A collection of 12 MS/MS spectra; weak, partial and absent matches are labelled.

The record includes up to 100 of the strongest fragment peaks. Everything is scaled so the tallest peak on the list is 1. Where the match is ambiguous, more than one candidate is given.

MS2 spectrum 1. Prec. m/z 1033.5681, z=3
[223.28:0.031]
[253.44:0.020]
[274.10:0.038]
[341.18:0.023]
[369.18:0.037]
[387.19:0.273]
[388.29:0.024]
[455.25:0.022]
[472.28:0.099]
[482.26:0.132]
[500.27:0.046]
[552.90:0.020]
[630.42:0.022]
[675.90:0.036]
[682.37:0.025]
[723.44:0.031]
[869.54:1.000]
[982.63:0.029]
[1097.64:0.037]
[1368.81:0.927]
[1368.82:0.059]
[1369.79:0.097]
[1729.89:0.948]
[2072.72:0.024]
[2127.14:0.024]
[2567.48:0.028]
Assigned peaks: -
Proposed peptide: not identified

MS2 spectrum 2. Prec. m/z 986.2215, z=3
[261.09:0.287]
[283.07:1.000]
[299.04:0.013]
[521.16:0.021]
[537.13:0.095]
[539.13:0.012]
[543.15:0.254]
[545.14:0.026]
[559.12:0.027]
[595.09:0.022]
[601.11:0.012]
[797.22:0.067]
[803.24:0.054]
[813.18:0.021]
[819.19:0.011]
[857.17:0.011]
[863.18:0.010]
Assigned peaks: -
Proposed peptide: unidentified

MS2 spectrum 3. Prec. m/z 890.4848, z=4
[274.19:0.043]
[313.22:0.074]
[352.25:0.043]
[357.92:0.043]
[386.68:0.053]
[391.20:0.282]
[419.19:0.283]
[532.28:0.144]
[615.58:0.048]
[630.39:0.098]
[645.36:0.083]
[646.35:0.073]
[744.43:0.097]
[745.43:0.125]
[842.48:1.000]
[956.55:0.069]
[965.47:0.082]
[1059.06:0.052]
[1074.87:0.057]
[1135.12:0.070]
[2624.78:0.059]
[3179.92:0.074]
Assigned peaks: -
Proposed peptide: not identified

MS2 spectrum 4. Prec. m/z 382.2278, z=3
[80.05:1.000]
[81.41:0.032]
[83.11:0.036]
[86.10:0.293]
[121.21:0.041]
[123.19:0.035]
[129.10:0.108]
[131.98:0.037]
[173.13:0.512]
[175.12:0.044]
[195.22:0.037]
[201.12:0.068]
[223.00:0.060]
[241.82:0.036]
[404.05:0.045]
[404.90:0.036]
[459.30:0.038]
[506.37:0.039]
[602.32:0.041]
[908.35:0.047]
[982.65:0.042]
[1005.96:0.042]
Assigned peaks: y1 175.12; y5 602.32; b2 201.12; a2 173.13; immonium L/I 86.10
Proposed peptide: SILTKDNVVR - 65%

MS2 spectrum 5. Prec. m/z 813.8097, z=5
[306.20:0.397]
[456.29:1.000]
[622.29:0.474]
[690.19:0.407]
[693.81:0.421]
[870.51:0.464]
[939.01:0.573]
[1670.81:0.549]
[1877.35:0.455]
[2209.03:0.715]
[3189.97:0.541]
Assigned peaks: y7 870.51; b16 1670.81
Proposed peptide: MTNMATQLNPPASISLGDFGIMESVSKC(+57.02)LTPKLDELR - 60%

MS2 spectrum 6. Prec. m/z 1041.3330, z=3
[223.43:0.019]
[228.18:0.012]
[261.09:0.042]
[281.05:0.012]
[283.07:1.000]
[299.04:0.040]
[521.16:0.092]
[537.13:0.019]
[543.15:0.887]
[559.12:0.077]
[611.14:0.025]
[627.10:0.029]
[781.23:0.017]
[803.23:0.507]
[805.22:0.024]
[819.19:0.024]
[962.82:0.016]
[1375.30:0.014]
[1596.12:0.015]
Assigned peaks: -
Proposed peptide: none found

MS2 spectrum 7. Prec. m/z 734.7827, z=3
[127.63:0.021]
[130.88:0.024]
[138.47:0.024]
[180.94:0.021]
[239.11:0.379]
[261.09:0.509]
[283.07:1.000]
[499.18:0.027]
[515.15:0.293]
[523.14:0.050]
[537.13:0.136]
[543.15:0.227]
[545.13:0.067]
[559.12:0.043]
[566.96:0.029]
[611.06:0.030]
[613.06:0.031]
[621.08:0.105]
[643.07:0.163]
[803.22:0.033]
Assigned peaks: -
Proposed peptide: not identified

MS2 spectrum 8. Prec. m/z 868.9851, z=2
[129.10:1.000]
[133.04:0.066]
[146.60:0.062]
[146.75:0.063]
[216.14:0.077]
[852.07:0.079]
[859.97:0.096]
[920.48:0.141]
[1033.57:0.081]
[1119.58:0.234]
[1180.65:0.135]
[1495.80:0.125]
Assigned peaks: y8 920.48; y9 1033.57; y10 1180.65; y13 1495.80; y1-H2O 129.10; precursor-H2O++ 859.97
Proposed peptide: KIDSLFIC(+57.02)DLGLSKK - 90%
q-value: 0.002 | Order taken from the database: K1-I2, D3-L5, C8-K15

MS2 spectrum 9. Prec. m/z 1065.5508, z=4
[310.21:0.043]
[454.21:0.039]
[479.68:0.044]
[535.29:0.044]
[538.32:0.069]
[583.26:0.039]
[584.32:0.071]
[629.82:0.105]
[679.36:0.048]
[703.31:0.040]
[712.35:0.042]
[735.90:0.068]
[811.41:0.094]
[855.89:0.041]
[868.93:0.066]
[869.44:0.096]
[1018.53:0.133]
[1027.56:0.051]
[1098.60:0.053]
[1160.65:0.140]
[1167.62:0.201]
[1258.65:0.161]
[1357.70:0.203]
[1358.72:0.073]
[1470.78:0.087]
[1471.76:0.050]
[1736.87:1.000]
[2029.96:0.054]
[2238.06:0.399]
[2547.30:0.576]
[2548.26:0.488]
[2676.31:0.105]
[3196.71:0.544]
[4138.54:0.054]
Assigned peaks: y3 454.21; y4 583.26; y15 1736.87; y15++ 868.93; y21 2238.06; y24 2547.30; y25 2676.31; b9 1027.56; b10 1098.60; b11 1258.65; b11++ 629.82; b12 1357.70; b12++ 679.36; b13 1470.78; b13++ 735.90; y14-H2O++ 811.41; b5-H2O 538.32; internal PVL 310.21
Proposed peptide: VLETIKDDLAC(+57.02)VIIEPVLGGAGC(+57.02)VPPAKGYLEGLQEFC(+57.02)K - 90%
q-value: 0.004 | Order taken from the database: V1-L9, P16-L18, G19-V24, P25-Q35, F37-K39

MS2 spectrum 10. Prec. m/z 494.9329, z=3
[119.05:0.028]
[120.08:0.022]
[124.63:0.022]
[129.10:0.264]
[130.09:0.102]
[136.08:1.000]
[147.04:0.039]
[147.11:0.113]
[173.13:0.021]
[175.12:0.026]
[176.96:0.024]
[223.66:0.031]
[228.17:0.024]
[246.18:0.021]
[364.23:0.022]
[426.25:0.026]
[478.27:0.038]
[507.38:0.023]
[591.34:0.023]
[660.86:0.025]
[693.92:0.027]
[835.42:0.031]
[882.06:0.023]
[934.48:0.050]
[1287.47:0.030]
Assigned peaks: y1 147.11; y2 246.18; y4 478.27; y7 835.42; y8 934.48; y1-H2O 129.10; y1-NH3 130.09; y2-H2O 228.17; immonium Y 136.08
Proposed peptide: YGTVKVDELMTVK - 90%
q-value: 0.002 | Order taken from the database: Y1-K5, D7-L9, M10-T11

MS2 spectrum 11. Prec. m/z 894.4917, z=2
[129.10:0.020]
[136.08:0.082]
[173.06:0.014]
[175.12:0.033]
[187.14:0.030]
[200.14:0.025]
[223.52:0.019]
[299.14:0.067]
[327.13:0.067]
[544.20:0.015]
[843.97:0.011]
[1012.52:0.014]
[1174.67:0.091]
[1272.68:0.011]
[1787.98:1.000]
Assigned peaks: y1 175.12; y10 1174.67; y15++ 843.97; y11-NH3 1272.68; a2 187.14; precursor 1787.98
Proposed peptide: TIGNLDIVIERNAFGR - 60%

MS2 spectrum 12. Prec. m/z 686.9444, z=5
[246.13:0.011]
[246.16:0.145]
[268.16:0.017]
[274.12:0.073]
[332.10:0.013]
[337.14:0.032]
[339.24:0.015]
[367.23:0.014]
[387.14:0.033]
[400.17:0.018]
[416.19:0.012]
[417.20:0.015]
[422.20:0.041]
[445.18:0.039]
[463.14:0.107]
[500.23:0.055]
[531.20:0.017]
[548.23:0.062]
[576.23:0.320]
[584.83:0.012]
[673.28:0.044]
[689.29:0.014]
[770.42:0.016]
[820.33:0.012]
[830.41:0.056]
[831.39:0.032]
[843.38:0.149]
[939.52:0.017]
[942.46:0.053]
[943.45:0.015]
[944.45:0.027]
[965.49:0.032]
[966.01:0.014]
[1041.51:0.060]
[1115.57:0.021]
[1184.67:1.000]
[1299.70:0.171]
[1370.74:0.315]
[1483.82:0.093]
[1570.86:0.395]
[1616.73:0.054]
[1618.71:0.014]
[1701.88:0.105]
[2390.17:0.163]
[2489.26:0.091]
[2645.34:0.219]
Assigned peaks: -
Proposed peptide: unassigned

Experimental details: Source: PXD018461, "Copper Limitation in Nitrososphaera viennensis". Sample origin: Nitrososphaera viennensis EN76. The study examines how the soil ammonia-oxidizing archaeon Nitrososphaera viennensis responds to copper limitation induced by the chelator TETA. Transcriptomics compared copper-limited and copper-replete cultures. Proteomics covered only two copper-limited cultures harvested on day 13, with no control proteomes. Proteins were proteolysed with trypsin. Recorded on Q Exactive Plus. Multiply charged fragments may be listed at their singly charged m/z, since the data were charge-deconvoluted.